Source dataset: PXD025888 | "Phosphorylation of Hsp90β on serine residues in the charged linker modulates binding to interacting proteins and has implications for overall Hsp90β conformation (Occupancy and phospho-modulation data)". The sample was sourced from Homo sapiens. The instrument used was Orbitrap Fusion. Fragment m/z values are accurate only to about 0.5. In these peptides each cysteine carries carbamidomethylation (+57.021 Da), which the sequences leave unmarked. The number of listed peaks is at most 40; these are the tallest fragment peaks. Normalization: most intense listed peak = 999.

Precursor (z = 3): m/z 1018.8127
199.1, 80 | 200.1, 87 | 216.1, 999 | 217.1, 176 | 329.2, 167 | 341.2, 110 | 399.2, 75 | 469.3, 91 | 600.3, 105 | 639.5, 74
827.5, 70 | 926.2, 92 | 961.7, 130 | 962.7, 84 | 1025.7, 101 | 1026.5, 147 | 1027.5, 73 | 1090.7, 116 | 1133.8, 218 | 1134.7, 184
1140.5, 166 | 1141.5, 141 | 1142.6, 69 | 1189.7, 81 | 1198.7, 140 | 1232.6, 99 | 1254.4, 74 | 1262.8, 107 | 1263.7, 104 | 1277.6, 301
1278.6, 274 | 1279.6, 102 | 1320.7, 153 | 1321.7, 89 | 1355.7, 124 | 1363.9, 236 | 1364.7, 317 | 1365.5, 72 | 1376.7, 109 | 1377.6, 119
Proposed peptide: TNISDEESEQATEMLVHNAQNLMQSVK[+8.0142] (0.99)
Mods: a heavy SILAC label on K27
Chemical formula: C118[13C]6H204N34[15N]2O49S2
Monoisotopic mass: 3053.4161 Da
Backbone bonds with an ion: 15 of 26
Organism: Homo sapiens
Observed mass: 3053.416 Da
Assignments: [(199.1, "b2-NH3"), (216.1, "b2"), (329.2, "b3"), (341.2, "y3"), (399.2, "b4-NH3"), (469.3, "y4"), (600.3, "y5"), (639.5, "y11(2+)"), (827.5, "y7"), (926.2, "y16(2+)"), (961.7, "y17(2+)"), (1025.7, "y18(2+)"), (1026.5, "y9"), (1027.5, "y9 iso1"), (1133.8, "y20(2+)"), (1140.5, "y10"), (1141.5, "y10 iso1"), (1262.8, "y22(2+)"), (1277.6, "y11"), (1278.6, "y11 iso1"), (1363.9, "y24(2+)"), (1376.7, "y12")]